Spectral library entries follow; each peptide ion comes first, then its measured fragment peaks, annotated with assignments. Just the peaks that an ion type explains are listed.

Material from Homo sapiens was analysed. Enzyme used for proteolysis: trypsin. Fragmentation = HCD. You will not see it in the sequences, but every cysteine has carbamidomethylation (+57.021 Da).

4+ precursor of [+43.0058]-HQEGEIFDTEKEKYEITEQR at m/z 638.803
181.072 25 (b1)
187.071 17 (EG internal)
215.139 9 (IT internal)
231.097 8 (TE internal)
240.134 32 (EK-H2O internal)
258.144 8 (EK internal)
263.102 22 (FD internal)
286.150 11 (y2-NH3)
292.104 18 (b2-NH3)
293.113 12 (YE internal)
303.177 70 (y2)
309.129 13 (b2)
421.146 33 (b3-NH3)
432.220 25 (y3)
478.169 16 (b4-NH3)
533.267 100 (y4)
607.210 68 (b5-NH3)
624.235 45 (b5)
646.352 62 (y5)
662.349 27 (y10^2)
720.294 21 (b6-NH3)
737.320 16 (b6)
757.384 8 (y6-H2O)
768.384 8 (y12-H2O^2)
775.393 49 (y6)
777.393 34 (y12^2)
825.904 10 (y13-H2O^2)
826.404 17 (y13-H2O^2 isotope)
834.908 50 (y13^2)
908.441 42 (y14^2)
938.456 59 (y7)
964.983 9 (y15^2)
1066.550 32 (y8)
1178.573 8 (y9-NH3)
1195.594 33 (y9)
How sure: 99%

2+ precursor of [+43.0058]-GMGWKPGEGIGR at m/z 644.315
102.055 2 (E immonium)
104.053 7 (M immonium)
159.092 35 (W immonium)
175.119 8 (y1)
215.114 2 (y2-NH3)
232.074 7 (b2)
289.096 46 (b3)
315.181 6 (WK internal)
402.245 7 (y4)
407.232 9 (y8^2)
447.180 10 (a4)
475.173 8 (b4)
528.783 12 (y10^2)
588.309 2 (y6)
635.804 20 (precursor-NH3^2)
685.362 100 (y7)
813.458 21 (y8)
999.529 3 (y9)
1056.554 3 (y10)
How sure: 99%

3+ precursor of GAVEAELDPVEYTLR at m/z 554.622
101.072 23 (a2)
102.056 16 (E immonium)
129.067 10 (b2)
136.077 19 (Y immonium)
175.120 19 (y1)
228.136 15 (b3)
357.180 9 (b4)
389.254 11 (y3)
429.202 8 (VEAE internal)
439.245 21 (y7^2)
552.318 38 (y4)
557.259 9 (b6)
590.285 12 (PVEYT internal)
663.346 10 (y5-H2O)
681.360 100 (y5)
758.398 13 (y13-H2O^2)
780.428 16 (y6)
785.372 14 (b8)
877.483 44 (y7)
992.506 9 (y8)
How sure: 99%